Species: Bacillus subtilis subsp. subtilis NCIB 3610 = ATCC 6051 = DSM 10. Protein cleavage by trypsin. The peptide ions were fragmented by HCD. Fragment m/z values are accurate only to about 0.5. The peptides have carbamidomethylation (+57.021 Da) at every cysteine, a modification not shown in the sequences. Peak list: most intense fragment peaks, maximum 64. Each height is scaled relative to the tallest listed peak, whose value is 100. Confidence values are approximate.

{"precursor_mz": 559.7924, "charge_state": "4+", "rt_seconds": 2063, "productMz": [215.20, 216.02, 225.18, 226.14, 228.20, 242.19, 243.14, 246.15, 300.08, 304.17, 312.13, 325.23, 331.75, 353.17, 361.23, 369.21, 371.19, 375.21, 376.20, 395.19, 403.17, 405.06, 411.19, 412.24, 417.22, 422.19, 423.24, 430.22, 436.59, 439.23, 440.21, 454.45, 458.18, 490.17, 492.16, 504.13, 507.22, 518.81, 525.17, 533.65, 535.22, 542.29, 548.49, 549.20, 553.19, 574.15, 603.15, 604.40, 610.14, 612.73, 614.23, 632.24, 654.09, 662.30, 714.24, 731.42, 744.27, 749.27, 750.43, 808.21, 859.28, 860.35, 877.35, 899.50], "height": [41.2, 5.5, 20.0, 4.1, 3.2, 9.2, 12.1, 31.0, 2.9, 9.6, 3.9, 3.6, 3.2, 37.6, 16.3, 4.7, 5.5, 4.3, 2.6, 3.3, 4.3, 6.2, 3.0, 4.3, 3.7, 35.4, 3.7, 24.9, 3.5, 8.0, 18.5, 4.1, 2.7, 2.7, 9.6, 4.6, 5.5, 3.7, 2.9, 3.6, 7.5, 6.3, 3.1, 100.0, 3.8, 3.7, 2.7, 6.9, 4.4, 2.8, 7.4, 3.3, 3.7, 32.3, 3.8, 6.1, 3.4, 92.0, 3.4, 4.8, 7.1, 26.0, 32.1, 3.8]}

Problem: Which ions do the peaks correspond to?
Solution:
y(5)++	361.23
b(8)	899.50

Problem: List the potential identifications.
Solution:
1. GKPKPDYLISTEVSM[Oxidation]YHVR (0.99)